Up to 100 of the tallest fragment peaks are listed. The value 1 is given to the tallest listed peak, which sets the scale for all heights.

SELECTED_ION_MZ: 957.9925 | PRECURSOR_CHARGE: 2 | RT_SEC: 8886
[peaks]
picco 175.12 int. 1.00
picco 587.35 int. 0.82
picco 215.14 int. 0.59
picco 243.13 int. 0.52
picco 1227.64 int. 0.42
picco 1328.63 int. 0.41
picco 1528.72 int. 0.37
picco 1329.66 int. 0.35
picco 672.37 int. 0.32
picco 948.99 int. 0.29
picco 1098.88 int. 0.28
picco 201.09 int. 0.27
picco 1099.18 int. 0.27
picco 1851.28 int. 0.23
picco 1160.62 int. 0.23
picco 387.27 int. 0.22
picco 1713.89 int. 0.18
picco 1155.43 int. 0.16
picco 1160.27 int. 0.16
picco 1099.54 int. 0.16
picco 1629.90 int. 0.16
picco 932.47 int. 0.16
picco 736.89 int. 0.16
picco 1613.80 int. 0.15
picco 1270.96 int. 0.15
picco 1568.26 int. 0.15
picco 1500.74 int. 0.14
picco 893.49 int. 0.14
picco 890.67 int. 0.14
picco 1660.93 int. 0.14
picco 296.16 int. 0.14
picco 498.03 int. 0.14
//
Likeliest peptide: ELAEEVGVRETDAELVR (very strong)
Molecular formula: C80H135N23O31
Calculated monoisotopic mass: 1913.9694 Da
Mass error: +0.5 ppm
Share of listed intensity explained: 63%
Cleavages seen: 7 of 16
Peak identities: y1 = 175.12 | y3 = 387.27 | y5 = 587.35 | y8 = 932.47 | y12++ = 672.37 | y13++ = 736.89 | b2 = 243.13 | b12 = 1328.63 | b14 = 1528.72 | y11-NH3 = 1227.64 | b3-H2O = 296.16 | a2 = 215.14 | parent-H2O++ = 948.99 | int AE = 201.09

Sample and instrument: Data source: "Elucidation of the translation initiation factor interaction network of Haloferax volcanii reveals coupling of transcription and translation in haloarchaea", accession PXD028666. The sample originates from Haloferax volcanii. Digestion was done with trypsin. Instrument and fragmentation method: LTQ Orbitrap Velos, HCD.